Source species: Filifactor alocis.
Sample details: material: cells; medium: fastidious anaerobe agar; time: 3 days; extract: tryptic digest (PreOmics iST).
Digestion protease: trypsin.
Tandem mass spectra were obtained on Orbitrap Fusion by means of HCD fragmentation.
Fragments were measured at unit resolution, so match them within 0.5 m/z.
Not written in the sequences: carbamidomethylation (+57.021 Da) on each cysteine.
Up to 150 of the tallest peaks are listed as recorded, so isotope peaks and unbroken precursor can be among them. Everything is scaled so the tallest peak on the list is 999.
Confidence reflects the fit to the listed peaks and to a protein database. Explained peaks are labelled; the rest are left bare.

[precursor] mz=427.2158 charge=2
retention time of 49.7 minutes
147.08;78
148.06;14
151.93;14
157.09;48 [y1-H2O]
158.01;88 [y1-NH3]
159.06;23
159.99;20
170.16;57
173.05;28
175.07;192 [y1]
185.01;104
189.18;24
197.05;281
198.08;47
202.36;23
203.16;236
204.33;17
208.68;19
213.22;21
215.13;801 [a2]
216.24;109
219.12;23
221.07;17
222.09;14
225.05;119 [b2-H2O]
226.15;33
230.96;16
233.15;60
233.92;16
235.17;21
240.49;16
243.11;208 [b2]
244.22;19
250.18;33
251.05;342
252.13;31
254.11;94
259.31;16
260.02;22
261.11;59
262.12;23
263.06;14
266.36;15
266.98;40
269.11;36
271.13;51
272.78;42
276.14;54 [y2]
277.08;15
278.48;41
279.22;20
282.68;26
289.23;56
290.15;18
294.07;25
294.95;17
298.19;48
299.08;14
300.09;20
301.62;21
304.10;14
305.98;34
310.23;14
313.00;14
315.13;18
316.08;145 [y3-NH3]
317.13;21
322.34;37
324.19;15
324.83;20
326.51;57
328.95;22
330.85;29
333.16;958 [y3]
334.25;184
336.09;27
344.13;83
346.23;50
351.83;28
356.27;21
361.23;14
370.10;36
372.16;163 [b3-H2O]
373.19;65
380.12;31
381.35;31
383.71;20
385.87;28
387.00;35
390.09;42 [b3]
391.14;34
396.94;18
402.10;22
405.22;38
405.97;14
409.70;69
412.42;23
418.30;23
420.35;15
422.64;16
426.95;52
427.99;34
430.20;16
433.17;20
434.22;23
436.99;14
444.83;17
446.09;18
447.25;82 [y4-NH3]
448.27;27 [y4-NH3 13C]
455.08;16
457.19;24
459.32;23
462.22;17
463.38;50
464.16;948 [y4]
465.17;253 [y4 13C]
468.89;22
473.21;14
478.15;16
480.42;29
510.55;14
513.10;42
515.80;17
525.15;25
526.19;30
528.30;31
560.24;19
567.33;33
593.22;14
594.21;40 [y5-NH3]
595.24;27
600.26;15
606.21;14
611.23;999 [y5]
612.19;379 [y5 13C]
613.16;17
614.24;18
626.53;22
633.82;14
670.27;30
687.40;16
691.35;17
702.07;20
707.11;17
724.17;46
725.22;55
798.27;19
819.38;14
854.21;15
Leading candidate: ELFMGTR 0.99
Bond coverage: 5 of 6; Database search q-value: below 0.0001; Species: Filifactor alocis; Neutral mass: 852.417 Da; Stretches of unproven order: E1-L2